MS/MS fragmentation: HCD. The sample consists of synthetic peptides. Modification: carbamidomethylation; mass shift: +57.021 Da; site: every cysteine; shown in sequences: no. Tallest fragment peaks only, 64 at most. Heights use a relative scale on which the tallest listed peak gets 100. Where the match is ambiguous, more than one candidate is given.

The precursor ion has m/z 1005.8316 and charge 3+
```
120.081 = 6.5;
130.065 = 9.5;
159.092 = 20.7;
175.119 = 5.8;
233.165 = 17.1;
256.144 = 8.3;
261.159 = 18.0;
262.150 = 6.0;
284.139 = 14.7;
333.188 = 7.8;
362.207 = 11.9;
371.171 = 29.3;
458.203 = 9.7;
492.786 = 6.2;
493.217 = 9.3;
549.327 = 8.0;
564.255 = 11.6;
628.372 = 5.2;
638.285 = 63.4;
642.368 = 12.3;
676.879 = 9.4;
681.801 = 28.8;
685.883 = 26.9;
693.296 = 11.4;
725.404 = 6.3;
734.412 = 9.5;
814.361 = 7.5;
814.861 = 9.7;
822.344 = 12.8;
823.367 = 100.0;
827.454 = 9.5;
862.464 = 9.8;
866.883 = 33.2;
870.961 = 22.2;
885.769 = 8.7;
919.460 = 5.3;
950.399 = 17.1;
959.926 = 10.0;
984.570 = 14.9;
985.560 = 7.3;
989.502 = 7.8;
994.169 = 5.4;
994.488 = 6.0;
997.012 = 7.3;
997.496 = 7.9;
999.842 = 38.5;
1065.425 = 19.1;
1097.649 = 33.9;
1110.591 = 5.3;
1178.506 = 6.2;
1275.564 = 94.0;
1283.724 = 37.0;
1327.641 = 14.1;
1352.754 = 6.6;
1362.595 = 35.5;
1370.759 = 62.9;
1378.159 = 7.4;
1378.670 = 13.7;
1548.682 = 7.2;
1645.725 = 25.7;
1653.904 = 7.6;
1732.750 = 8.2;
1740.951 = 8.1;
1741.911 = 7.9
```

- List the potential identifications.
  FLTPGRAQLLWSPWSPLDQEEACASR - 99%

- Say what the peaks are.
  120.081 = imm(F); 159.092 = imm(W); 175.119 = y1; 233.165 = a2; 256.144 = PW-CO internal; 261.159 = b2; 262.150 = y2; 284.139 = PW internal; 333.188 = y3; 362.207 = b3; 371.171 = WSP internal; 458.203 = SPWS internal; 492.786 = b9²⁺; 493.217 = y4; 549.327 = b10²⁺; 564.255 = y5; 638.285 = y11²⁺; 642.368 = b11²⁺; 676.879 = b12-H2O²⁺; 681.801 = y12²⁺; 685.883 = b12²⁺; 693.296 = y6; 725.404 = b7-H2O; 734.412 = b13²⁺; 814.361 = y14-H2O²⁺; 814.861 = y14-NH3²⁺; 822.344 = y7; 823.367 = y14²⁺; 827.454 = b14²⁺; 866.883 = y15²⁺; 870.961 = b15²⁺; 950.399 = y8; 959.926 = y16²⁺; 984.570 = b9; 1065.425 = y9; 1097.649 = b10; 1178.506 = y10; 1275.564 = y11; 1283.724 = b11; 1327.641 = y23²⁺; 1352.754 = b12-H2O; 1362.595 = y12; 1370.759 = b12; 1378.159 = y24²⁺; 1378.670 = y24²⁺ iso1; 1548.682 = y13; 1645.725 = y14; 1653.904 = b14; 1732.750 = y15

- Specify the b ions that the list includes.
  b2, b3, b9, b10, b11, b12, b13, b14 and b15.

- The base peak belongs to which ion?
  Identity of m/z 823.367: y14²⁺ - the last 14 residues (PWSPLDQEEACASR), charge 2+.